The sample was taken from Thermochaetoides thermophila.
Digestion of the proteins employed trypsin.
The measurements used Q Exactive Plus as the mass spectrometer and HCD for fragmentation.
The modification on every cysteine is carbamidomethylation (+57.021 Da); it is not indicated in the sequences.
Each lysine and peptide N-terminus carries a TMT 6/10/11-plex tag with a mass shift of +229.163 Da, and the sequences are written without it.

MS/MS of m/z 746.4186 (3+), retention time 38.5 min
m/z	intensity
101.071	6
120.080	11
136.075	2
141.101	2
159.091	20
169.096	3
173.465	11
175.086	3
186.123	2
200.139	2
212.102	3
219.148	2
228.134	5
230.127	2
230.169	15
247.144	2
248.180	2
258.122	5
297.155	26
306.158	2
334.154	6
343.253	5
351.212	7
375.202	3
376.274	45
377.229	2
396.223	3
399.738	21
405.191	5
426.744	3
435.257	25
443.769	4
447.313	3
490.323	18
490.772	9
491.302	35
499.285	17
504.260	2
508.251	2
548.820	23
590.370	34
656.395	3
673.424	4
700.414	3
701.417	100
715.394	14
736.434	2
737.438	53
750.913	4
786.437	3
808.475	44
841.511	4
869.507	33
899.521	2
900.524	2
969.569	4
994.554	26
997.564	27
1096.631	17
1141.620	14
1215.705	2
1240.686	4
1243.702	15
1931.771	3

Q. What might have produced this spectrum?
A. IFPNPAQVFWAFVDK (confidence 0.99)

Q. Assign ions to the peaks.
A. 101.07 (imm. Q), 120.08 (imm. F), 141.10 (int PA-CO), 159.09 (imm. W), 169.10 (int PA), 200.14 (int QV-CO), 212.10 (int PN), 219.15 (int VF-CO), 228.13 (int QV), 230.13 (int WA-CO), 230.17 (whole tag), 247.14 (int VF), 258.12 (int WA), 297.16 (int PAQ), 306.16 (int FW-CO), 334.15 (int FW), 343.25 (b1), 375.20 (int QVF), 376.27 (y1), 396.22 (int PAQV), 405.19 (int FWA), 490.32 (b2), 491.30 (y2), 504.26 (int VFWA), 508.25 (int PNPAQ), 590.37 (y3), 673.42 (a4), 701.42 (b4), 737.44 (y4), 808.48 (y5), 841.51 (a6), 869.51 (b6), 969.57 (a7), 994.55 (y6), 997.56 (b7), 1096.63 (b8), 1141.62 (y7), 1215.71 (a9), 1240.69 (y8), 1243.70 (b9)